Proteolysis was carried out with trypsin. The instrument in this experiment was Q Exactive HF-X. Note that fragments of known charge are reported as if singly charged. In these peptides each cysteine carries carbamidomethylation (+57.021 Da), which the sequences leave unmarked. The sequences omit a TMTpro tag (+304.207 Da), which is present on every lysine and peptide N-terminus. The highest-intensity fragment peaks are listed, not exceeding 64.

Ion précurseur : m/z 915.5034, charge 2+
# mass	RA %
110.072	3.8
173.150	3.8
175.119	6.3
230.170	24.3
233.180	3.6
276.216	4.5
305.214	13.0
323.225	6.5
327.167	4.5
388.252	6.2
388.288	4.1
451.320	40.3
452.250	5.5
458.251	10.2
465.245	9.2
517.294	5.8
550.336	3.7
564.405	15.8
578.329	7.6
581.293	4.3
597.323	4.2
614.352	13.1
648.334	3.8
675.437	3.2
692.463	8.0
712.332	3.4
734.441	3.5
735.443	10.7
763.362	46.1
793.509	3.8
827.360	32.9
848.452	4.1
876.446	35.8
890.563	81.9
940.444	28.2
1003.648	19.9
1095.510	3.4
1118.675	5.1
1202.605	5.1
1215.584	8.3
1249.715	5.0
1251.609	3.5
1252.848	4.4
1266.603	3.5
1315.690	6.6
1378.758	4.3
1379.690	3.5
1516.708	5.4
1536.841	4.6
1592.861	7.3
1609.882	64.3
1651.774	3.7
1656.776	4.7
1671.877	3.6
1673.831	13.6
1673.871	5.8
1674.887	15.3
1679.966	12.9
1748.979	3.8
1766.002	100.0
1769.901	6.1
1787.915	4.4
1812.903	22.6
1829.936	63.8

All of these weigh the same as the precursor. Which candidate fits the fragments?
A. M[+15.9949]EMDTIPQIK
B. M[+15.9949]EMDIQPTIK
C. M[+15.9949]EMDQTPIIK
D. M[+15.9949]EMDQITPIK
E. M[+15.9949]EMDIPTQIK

E, peptide M[+15.9949]EMDIPTQIK.

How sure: high
Marked peaks:
- 305.214: cleaved tag
- 327.167: int. PTQ
- 451.320: y1
- 452.250: b1
- 517.294: b2-CH4SO
- 564.405: y2
- 581.293: b2
- 648.334: b3-CH4SO
- 675.437: y3-NH3
- 692.463: y3
- 712.332: b3
- 763.362: b4-CH4SO
- 793.509: y4
- 827.360: b4
- 876.446: b5-CH4SO
- 890.563: y5
- 940.444: b5
- 1003.648: y6
- 1118.675: y7
- 1202.605: b8-CH4SO
- 1249.715: y8
- 1266.603: b8
- 1315.690: b9-CH4SO
- 1378.758: y9
- 1379.690: b9